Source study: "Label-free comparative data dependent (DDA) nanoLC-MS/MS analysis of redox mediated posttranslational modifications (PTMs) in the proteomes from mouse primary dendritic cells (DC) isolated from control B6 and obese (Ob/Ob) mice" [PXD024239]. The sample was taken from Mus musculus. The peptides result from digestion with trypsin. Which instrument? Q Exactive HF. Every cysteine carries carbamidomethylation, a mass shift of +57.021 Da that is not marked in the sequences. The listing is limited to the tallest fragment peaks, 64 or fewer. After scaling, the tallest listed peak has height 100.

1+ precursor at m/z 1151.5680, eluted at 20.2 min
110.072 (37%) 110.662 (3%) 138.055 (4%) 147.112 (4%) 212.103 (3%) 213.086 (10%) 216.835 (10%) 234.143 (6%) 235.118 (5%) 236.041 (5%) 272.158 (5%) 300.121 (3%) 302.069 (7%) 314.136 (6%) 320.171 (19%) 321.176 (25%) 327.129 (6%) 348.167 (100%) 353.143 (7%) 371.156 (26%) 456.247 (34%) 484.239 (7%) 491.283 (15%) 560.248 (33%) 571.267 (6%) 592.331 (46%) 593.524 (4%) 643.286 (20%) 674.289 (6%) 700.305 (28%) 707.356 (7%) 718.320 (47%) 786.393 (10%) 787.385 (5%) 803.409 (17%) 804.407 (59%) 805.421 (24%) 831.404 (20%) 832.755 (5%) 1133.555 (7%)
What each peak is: 147.112 [y1 +K], 234.143 [y2 +S], 321.176 [y3 +S], 491.283 [y5 +GI], 592.331 [y6 +T], 707.356 [y7 +D], 804.407 [y8 +P], 348.167 [b3 +[Gln->pyro-Glu]-QVH], 560.248 [b5 +PD], 718.320 [b7 +TG], 831.404 [b8 +I], 786.393 [y8-H2O], 787.385 [y8-NH3], 643.286 [b6-H2O], 700.305 [b7-H2O], 320.171 [a3], 803.409 [a8], 1133.555 [prec-H2O], 213.086 [int(PD)], 235.118 [int(HP)], 272.158 [int(TGI)], 314.136 [int(PDT)], 371.156 [int(PDTG)], 484.239 [int(PDTGI)], 110.072 [imm H]
Best hit: [Gln->pyro-Glu]-QVHPDTGISSK - almost certain, 99%
Modifications: cyclisation to pyroglutamate on the N-terminus | Precursor error: -1.0 ppm | Matched intensity: 82% | Bonds covered: 8 of 10 | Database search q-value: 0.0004 | Order taken from the database: Q1-H3